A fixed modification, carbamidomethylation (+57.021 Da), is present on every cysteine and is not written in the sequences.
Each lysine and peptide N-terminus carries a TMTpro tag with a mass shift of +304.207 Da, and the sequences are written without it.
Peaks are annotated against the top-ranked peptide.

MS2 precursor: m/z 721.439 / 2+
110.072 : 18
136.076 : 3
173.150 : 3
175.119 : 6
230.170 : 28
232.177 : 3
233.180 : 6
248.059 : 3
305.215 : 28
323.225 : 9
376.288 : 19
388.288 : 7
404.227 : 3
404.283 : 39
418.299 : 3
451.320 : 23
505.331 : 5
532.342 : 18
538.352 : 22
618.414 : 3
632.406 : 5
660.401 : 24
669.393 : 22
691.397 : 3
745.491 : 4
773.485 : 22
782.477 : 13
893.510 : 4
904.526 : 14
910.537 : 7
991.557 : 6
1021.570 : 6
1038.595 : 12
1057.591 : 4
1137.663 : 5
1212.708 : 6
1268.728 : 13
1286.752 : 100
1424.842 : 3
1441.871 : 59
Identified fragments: [(451.320, "y1"), (538.352, "y2"), (669.393, "y3"), (782.477, "y4"), (910.537, "y5"), (1038.595, "y6"), (404.283, "b1"), (532.342, "b2"), (660.401, "b3"), (773.485, "b4"), (904.526, "b5"), (991.557, "b6"), (893.510, "y5-NH3"), (1021.570, "y6-NH3"), (376.288, "a1"), (632.406, "a3"), (745.491, "a4"), (1441.871, "parent"), (305.215, "whole tag")]
Leading candidate: VQQLMSK (confident, 99%)
Modifications: only the fixed ones
Chemical formula: C51[13C]14H114N12[15N]4O17S
Theoretical neutral mass: 1440.8620 Da
Explained intensity: 59%
Bonds covered: 6 of 6
Residues the ladder does not order: none

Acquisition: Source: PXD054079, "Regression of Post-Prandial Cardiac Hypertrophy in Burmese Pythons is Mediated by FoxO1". Source species: Python bivittatus. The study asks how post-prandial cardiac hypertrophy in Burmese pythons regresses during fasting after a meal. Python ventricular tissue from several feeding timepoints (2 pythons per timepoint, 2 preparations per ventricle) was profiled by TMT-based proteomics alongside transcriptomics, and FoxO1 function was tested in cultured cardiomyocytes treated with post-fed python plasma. Protein cleavage by trypsin. Tandem mass spectra were obtained on Q Exactive HF-X. These are deconvoluted peaks, so an ion of higher charge, the precursor included, can appear at its 1+ m/z.